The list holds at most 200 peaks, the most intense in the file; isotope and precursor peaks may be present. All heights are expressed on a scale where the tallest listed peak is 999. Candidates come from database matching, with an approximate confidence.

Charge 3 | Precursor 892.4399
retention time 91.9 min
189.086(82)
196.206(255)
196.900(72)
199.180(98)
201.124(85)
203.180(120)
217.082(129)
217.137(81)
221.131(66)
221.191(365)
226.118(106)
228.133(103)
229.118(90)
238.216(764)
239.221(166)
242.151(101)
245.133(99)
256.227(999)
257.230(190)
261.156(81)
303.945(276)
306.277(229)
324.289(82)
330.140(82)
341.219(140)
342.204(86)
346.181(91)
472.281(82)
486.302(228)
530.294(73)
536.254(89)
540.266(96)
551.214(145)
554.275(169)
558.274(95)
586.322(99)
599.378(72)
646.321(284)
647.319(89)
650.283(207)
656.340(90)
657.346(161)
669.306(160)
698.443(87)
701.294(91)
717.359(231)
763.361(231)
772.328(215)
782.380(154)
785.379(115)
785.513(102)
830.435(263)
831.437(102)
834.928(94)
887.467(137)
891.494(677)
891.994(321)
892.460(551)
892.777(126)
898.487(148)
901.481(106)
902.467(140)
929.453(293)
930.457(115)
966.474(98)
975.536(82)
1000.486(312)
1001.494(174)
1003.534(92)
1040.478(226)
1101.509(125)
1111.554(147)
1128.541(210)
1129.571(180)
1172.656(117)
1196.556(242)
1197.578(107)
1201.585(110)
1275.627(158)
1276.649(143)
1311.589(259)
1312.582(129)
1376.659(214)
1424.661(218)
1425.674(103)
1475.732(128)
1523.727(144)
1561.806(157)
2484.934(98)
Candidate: IMTMVDPNAAGVVTFQAFIDFMTR
P(correct): 0.99
Runners-up: n/a
Molecular formula: C120H187N29O34S3
Calculated monoisotopic mass: 2674.2957 Da
Bond coverage: 13 of 23
From protein: Alpha-actinin-3 (Actn3, O88990)
Order not shown by the fragments: I1-M2, M4-N8, A9-G11, F21-R24
Fragment ions: 217.137 a2+, 245.133 b2+, 346.181 b3+, 536.254 y4-H2O+, 554.275 y4+, 558.274 b5-H2O+, 669.306 y5+, 782.380 y6+, 887.467 y16++, 929.453 y7+, 930.457 y7+ isotope, 1000.486 y8+, 1001.494 y8+ isotope, 1101.509 b11+, 1128.541 y9+, 1275.627 y10+, 1376.659 y11+, 1475.732 y12+

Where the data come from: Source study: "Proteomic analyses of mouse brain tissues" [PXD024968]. The origin of the sample is Mus musculus. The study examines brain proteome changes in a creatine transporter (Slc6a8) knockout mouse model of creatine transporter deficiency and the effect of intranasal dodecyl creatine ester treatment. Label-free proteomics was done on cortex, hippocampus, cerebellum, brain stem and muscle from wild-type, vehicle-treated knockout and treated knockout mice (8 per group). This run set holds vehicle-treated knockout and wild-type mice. The protease used was trypsin. Fragment spectra were generated by HCD and measured on Q Exactive HF.